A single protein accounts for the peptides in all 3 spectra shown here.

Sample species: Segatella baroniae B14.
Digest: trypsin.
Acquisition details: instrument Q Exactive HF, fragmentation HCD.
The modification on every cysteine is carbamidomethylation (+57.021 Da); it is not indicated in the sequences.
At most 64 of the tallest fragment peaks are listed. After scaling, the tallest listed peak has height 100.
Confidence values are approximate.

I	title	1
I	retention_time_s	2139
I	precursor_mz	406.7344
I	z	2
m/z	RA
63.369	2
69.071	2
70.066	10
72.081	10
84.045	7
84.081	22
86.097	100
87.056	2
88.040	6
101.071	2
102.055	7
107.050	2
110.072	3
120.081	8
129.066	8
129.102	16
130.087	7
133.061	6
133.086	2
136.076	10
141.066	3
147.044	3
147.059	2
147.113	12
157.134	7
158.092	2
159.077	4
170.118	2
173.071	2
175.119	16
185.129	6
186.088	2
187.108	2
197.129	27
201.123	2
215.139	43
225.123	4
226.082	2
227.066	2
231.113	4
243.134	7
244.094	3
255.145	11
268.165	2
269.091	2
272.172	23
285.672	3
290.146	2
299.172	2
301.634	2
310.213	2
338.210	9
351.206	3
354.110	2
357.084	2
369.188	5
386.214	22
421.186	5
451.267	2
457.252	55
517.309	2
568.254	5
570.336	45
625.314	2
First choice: EILANPR
Conf.: confident, 99%
Competing matches: none
Peak annotations:
- imm. P, 70.066
- imm. E-18, 84.045
- imm. L/I, 86.097
- imm. N, 87.056
- a1, 102.055
- LA-28 internal, 157.134
- y1-17, 158.092
- y1, 175.119
- LA internal, 185.129
- AN internal, 186.088
- a2, 215.139
- b2-18, 225.123
- b2, 243.134
- y2-17, 255.145
- y2, 272.172
- y5^2, 285.672
- LAN internal, 299.172
- b3-18, 338.210
- y3-17, 369.188
- y3, 386.214
- y4, 457.252
- y5, 570.336

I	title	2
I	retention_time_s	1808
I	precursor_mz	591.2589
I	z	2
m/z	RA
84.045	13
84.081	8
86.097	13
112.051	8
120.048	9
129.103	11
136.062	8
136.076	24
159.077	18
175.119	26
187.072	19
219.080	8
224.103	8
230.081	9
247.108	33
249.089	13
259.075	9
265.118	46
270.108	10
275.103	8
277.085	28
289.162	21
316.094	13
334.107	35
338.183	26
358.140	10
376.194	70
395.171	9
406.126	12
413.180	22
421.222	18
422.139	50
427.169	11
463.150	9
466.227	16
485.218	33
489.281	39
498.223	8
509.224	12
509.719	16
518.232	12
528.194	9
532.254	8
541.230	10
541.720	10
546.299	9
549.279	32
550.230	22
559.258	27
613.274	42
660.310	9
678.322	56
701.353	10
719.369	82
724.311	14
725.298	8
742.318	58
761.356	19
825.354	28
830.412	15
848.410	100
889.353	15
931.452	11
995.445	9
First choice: DAM[Oxidation]EETISGGR
Conf.: confident, 99%
Competing matches: none
Peak annotations:
- imm. E-18, 84.045
- imm. L/I, 86.097
- a2, 159.077
- y1, 175.119
- b2, 187.072
- b3-64, 270.108
- y3, 289.162
- b3-18, 316.094
- b3, 334.107
- y4, 376.194
- M[Oxidation]EE internal, 406.126
- b4, 463.150
- y9-64^2, 466.227
- y5, 489.281
- y9^2, 498.223
- b5-64, 528.194
- precursor-64^2, 559.258
- y7-18, 701.353
- y7, 719.369
- y8, 848.410
- y9-64, 931.452
- y9, 995.445
Another precursor seems to contribute: EYM[Oxidation]EQM[Oxidation]YR/2 at m/z 591.23, with y2 338.183, y3 485.218, y4 613.274, y5 742.318, y6 889.353

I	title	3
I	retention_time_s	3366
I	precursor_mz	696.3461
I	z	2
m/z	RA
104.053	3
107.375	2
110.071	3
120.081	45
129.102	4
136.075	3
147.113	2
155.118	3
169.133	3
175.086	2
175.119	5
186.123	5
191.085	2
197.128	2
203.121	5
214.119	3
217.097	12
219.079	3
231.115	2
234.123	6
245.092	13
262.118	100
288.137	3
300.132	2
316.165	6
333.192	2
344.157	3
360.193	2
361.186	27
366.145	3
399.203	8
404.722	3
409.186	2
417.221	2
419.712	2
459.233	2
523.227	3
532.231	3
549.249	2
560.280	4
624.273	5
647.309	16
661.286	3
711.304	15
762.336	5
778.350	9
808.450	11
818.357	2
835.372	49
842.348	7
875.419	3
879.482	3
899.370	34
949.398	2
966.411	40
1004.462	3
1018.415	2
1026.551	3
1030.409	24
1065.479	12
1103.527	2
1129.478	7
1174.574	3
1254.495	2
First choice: SMFFAPAHTINR
Conf.: confident, 98%
Competing matches: none
Peak annotations:
- imm. M, 104.053
- imm. H, 110.071
- imm. F, 120.081
- y1, 175.119
- a2, 191.085
- b2, 219.079
- b3, 366.145
- y7^2, 404.722
- y7, 808.450
- y8, 879.482
- y9, 1026.551
- b10, 1103.527
Another precursor seems to contribute: FNVMGMSTNSM[Oxidation]R/2 at m/z 695.80, with b2 262.118, b3 361.186, y3 409.186, y4 523.227, b5 549.249, y5 624.273, y6 711.304, y7 842.348, y8 899.370, y9 1030.409, y10 1129.478

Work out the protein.
Six-hairpin glycosidase (PBR_1230, D8DV30).

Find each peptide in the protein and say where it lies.
EILANPR (85-91), SMFFAPAHTINR (406-417), DAMEETISGGR (657-667).

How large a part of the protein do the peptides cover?
The sequence coverage is 30 of 960 residues, equal to 3%.